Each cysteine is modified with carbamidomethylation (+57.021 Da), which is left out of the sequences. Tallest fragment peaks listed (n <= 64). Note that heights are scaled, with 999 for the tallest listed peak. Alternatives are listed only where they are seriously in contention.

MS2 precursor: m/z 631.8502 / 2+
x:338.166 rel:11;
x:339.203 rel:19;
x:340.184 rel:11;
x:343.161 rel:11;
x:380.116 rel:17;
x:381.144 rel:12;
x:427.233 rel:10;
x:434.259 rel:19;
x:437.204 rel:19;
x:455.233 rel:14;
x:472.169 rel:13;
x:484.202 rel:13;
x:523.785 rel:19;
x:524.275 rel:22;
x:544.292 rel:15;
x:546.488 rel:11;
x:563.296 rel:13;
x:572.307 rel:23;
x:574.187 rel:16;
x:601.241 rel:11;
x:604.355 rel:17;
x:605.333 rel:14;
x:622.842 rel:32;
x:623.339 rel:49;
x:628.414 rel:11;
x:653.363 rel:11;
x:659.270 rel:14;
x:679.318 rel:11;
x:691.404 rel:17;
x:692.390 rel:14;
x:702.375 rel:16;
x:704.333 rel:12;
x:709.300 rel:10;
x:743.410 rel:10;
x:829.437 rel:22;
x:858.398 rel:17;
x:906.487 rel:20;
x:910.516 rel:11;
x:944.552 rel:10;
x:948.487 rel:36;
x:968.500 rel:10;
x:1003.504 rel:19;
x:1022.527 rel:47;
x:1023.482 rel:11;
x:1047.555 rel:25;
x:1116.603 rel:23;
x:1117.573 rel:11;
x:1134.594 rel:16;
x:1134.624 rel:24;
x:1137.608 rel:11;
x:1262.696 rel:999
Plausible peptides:
1) KIDNTSAVSSIK (50%)
2) KIDNTSAVSSLK (50%)
The sequence fits with Ile and with Leu.
Neutral mass: 1261.686 Da
Marked peaks, assuming the first: 434.26 y4, 604.36 y6, 691.40 y7, 906.49 y9, 1134.59 y11, 572.31 b5, 829.44 b8, 1003.50 b10, 1116.60 b11, 1117.57 y11-NH3, 339.20 b3-H2O, 340.18 b3-NH3, 622.84 precursor-H2O++, 623.34 precursor-NH3++, 1262.70 precursor

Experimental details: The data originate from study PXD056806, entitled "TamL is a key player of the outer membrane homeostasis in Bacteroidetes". Sample origin: Flavobacterium johnsoniae. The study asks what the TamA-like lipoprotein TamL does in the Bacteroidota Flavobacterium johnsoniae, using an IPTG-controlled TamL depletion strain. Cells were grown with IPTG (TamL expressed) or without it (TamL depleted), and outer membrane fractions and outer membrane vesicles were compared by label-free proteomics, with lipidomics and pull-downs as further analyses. Experimental condition: medium: CYE medium. Digestion of the proteins employed trypsin. For these measurements the instrument was timsTOF Pro.